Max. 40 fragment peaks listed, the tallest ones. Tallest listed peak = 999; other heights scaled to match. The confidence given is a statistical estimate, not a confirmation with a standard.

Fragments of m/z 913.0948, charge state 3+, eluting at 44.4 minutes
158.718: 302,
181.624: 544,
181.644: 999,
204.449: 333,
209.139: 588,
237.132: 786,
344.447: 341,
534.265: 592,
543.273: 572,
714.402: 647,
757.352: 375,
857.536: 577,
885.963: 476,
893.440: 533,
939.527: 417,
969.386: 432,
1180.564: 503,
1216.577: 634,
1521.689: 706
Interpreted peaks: 893.440 = y8; 1521.689 = y14; 237.132 = b2; 543.273 = b10 2+; 1216.577 = b11; 534.265 = b10-H2O 2+; 209.139 = a2
Match: HVPLHDLDGTMPDLSSESGQM[Oxidation]VIDK
P(correct): 0.60
Observed mass: 2736.263 Da

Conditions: Source species: Saccharomyces cerevisiae. Digestion: trypsin. MS2 spectra: HCD, acquired on Orbitrap Eclipse.